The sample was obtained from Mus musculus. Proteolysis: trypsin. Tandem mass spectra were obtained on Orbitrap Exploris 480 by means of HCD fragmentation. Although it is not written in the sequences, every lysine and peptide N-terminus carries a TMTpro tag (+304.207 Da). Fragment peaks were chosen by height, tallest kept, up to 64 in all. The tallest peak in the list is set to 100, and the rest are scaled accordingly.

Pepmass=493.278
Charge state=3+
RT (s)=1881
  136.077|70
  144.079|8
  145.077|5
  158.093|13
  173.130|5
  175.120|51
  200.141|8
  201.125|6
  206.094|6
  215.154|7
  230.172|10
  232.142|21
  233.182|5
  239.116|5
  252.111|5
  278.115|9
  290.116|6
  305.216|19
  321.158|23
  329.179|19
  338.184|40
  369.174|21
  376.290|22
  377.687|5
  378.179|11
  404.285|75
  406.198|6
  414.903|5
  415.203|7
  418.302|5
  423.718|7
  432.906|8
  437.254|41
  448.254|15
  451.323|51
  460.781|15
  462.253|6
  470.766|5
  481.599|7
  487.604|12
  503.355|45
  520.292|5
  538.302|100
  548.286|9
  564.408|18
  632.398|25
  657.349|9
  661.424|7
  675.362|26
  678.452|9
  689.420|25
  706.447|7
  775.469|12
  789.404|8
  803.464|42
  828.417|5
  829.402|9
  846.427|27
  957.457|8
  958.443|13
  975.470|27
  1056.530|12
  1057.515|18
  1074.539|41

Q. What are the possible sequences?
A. {"VVEGNHTVYR": "very high"}

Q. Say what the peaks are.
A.
136.077	Y immonium
158.093	y1-NH3
173.130	int TV-CO
175.120	y1
201.125	int TV
239.116	int HT
252.111	int NH
305.216	intact tag
321.158	y2-NH3
329.179	y5-H2O++
338.184	y2
376.290	a1
404.285	b1
415.203	y7-NH3++
423.718	y7++
437.254	y3
462.253	b6-NH3++
470.766	b6++
487.604	p-NH3+++
503.355	b2
520.292	y4-H2O
538.302	y4
632.398	b3
657.349	y5-H2O
661.424	a4
675.362	y5
689.420	b4
775.469	a5
789.404	y6
803.464	b5
828.417	y7-H2O
829.402	y7-NH3
846.427	y7
957.457	y8-H2O
958.443	y8-NH3
975.470	y8
1056.530	y9-H2O
1057.515	y9-NH3
1074.539	y9

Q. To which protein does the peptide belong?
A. Cytohesin-1 (Cyth1, Q9QX11), residues 347 to 356 (other genes whose proteins hold it: 1).

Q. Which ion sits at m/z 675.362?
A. Identity of m/z 675.362: y5 - the last 5 residues (HTVYR), charge 1+.

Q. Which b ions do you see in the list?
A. b1, b2, b3, b4, b5 and b6.

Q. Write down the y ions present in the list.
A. y1, y2, y3, y4, y5, y6, y7, y8 and y9.